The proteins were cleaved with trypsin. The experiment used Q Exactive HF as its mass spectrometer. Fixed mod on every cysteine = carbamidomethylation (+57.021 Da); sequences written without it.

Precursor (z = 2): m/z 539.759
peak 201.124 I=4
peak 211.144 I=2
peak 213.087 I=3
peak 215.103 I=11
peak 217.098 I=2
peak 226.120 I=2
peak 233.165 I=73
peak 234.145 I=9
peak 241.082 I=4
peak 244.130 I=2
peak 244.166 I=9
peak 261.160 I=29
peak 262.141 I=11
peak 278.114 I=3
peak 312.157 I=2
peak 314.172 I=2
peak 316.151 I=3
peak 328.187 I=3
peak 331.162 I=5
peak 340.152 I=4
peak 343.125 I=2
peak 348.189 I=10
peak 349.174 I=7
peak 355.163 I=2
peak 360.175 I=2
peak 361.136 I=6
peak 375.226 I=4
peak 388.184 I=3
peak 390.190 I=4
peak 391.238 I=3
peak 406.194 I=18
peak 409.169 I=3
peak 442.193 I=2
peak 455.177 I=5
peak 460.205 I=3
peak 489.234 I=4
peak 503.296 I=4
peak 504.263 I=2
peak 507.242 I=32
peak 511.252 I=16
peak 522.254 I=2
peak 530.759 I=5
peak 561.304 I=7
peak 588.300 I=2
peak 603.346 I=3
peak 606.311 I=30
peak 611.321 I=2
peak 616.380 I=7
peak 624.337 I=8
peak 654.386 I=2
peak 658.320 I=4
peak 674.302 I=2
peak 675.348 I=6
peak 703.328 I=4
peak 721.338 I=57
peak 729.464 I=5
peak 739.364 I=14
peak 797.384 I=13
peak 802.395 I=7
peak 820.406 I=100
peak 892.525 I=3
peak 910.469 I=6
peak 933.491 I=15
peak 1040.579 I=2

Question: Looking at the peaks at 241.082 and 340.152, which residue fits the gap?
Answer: Between the peaks lies a gap of 99.070, matching valine (V), for which the residue mass is 99.068.

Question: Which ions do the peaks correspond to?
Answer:
  511.252 y4+
  739.364 y6+
  348.189 y3+
  234.145 y2+
  624.337 y5+
  455.177 b4+
  331.162 y3-NH3+
  241.082 b2+
  340.152 b3+
  328.187 internal VDL
  213.087 a2+
  312.157 a3+

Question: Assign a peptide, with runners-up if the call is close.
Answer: [Gln->pyro-Glu]-QEVDLYNSK
How sure: 99%

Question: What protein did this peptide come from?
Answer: Arylphorin (LOC113516268, Q24995), residues 355 to 363; the same sequence is also encoded elsewhere (other genes: 1).